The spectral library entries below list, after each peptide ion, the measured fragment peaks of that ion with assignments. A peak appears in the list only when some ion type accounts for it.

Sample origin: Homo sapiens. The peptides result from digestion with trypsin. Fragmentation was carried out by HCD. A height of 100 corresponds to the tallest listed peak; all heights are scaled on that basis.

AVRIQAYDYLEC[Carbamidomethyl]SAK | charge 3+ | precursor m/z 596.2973
  102.055, 12 "immonium E"
  129.102, 38 "y1-18"
  130.086, 18 "y1-17"
  133.043, 17 "immonium C(cam)"
  136.076, 100 "immonium Y"
  143.118, 12 "a2"
  147.113, 27 "y1"
  171.113, 8 "b2"
  465.211, 17 "y4"
  568.356, 12 "b5"
  594.254, 30 "y5"
  611.398, 14 "a6"
  639.395, 28 "b6"
  707.339, 26 "y6"
  870.400, 15 "y7"
  917.483, 32 "b8"
  985.425, 20 "y8"
  1080.542, 11 "b9"
ID confidence: firm

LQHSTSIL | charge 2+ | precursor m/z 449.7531
  101.071, 10 "immonium Q"
  110.072, 35 "immonium H"
  132.102, 100 "y1"
  245.187, 9 "y2"
  318.657, 9 "b6-18^2"
  361.202, 11 "b3-18"
  379.208, 22 "b3"
  466.241, 12 "b4"
  549.278, 13 "b5-18"
  567.289, 8 "b5"
  626.323, 7 "a6"
  636.308, 75 "b6-18"
  654.320, 46 "b6"
  749.392, 23 "b7-18"
  767.407, 10 "b7"
ID confidence: firm

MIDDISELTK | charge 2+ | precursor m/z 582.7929
  102.056, 1 "immonium E"
  104.053, 22 "immonium M"
  129.102, 6 "y1-18"
  130.086, 3 "y1-17"
  147.112, 5 "y1"
  173.128, 1 "internal-IS-28"
  187.144, 1 "internal-LT-28"
  201.123, 3 "internal-IS"
  215.138, 1 "internal-LT"
  217.082, 3 "internal-SE"
  217.136, 100 "a2"
  229.118, 3 "internal-ID"
  230.150, 1 "y2-18"
  245.131, 12 "b2"
  248.160, 7 "y2"
  312.155, 1 "internal-ISE-18"
  316.150, 1 "internal-DIS"
  330.165, 3 "internal-ISE"
  344.145, 7 "internal-IDD"
  360.159, 3 "b3"
  361.244, 9 "y3"
  431.175, 1 "internal-DDIS"
  431.216, 1 "internal-SELT"
  445.191, 2 "internal-DISE"
  475.185, 3 "b4"
  490.286, 3 "y4"
  577.318, 13 "y5"
  690.402, 9 "y6"
  805.429, 11 "y7"
  902.445, 3 "y8-18"
  920.455, 55 "y8"
  1033.538, 10 "y9"
ID confidence: firm

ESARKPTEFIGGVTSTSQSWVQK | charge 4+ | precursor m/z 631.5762
  101.071, 24 "immonium Q"
  102.055, 19 "a1"
  120.081, 100 "immonium F"
  129.102, 93 "y1-18"
  130.086, 40 "y1-17"
  147.113, 77 "y1"
  159.092, 54 "immonium W"
  189.087, 28 "a2"
  201.124, 20 "internal-VT"
  216.098, 33 "internal-SQ"
  257.161, 22 "y2-18"
  258.143, 40 "y2-17"
  275.171, 35 "y2"
  374.240, 33 "y3"
  491.927, 31 "b14^3"
  560.318, 40 "y4"
  628.326, 29 "b12-18^2"
  637.329, 85 "b12^2"
  647.350, 94 "y5"
  677.857, 23 "b13-18^2"
  686.864, 58 "b13^2"
  728.383, 47 "b14-18^2"
  737.388, 31 "b14^2"
  758.384, 32 "y6-17"
  771.896, 24 "b15-18^2"
  775.409, 46 "y6"
  862.440, 73 "y7"
  963.489, 25 "y8"
  1050.526, 35 "y9"
ID confidence: firm

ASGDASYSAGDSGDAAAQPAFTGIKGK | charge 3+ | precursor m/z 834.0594
  101.071, 11 "immonium Q"
  120.081, 12 "immonium F"
  129.102, 20 "y1-18"
  131.081, 10 "a2"
  136.076, 8 "immonium Y"
  143.082, 10 "internal-AA"
  147.113, 10 "y1"
  159.076, 22 "b2"
  169.097, 7 "internal-PA"
  198.087, 7 "b3-18"
  204.133, 12 "y2"
  216.098, 8 "b3"
  244.092, 9 "internal-GDA"
  260.087, 17 "internal-SGD"
  313.114, 13 "b4-18"
  331.124, 33 "b4"
  332.227, 12 "y3"
  384.152, 7 "b5-18"
  402.162, 14 "b5"
  459.772, 18 "y9^2"
  471.184, 12 "b6-18"
  489.195, 8 "b6"
  502.335, 9 "y5"
  515.290, 8 "y10-17^2"
  587.317, 7 "internal-PAFTGI"
  603.385, 15 "y6"
  634.247, 9 "b7-18"
  750.454, 13 "y7"
  759.895, 7 "y16^2"
  817.405, 11 "y17^2"
  837.415, 7 "y18-17^2"
  845.920, 17 "y18^2"
  881.437, 14 "y19^2"
  918.537, 100 "y9"
  924.954, 29 "y20^2"
  1006.492, 12 "y21^2"
  1029.579, 12 "y10-17"
  1046.604, 13 "y10"
  1049.995, 16 "y22^2"
  1085.508, 12 "y23^2"
  1117.635, 18 "y11"
  1188.671, 14 "y12"
  1241.444, 8 "b14"
  1259.694, 8 "y13"
ID confidence: firm